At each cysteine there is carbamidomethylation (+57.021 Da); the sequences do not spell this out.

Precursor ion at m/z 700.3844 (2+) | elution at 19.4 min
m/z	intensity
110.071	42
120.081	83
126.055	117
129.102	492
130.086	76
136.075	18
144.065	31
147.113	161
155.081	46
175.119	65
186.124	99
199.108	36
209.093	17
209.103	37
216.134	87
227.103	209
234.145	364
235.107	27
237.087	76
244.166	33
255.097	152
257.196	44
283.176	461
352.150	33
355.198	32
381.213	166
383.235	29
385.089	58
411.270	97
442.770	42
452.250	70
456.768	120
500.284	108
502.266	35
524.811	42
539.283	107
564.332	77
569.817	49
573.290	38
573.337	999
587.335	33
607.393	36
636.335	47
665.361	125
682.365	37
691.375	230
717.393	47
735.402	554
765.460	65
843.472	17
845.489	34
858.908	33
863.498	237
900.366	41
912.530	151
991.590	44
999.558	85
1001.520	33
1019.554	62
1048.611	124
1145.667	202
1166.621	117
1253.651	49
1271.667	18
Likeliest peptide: [+27.9949]-PEPGKKPVSAFSK
Assignment confidence: 85%
Also possible: another sequence or form 15%
Explained intensity: 83%
Cleavages seen: 11 of 12
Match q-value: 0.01
Protein match: Myosin-binding protein C, cardiac-type (MYBPC3, Q14896)
Position in protein: 2-14
Organism: Homo sapiens
Measured neutral mass: 1398.754 Da
Residues whose order the peaks leave open: P7-V8
What each peak is: 147.113 y1, 234.145 y2, 381.213 y3, 452.250 y4, 539.283 y5, 735.402 y7, 863.498 y8, 991.590 y9, 1048.611 y10, 524.811 y10++, 1145.667 y11, 573.337 y11++, 126.055 b1, 255.097 b2, 352.150 b3, 665.361 b6, 1019.554 b10, 1166.621 b11, 1253.651 b12, 129.102 y1-H2O, 130.086 y1-NH3, 216.134 y2-H2O, 717.393 y7-H2O, 845.489 y8-H2O, 564.332 y11-H2O++, 237.087 b2-H2O, 843.472 b8-H2O, 227.103 a2, 691.375 precursor-H2O++, 155.081 internal PG, 186.124 internal GK, 235.107 internal FS, 257.196 internal KK, 283.176 internal PGK, 355.198 internal PVSA, 411.270 internal PGKK, 502.266 internal PVSAF, 607.393 internal PGKKPV, 120.081 immonium F

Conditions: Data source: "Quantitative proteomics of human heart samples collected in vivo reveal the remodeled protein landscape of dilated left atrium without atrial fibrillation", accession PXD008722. Species sampled: Homo sapiens. Conditions of this sample: material: right atrium biopsy; clinical group: mitral valve regurgitation; fraction: 7. Enzyme: trypsin. The mass spectrometer used was Q Exactive, with HCD as the fragmentation method.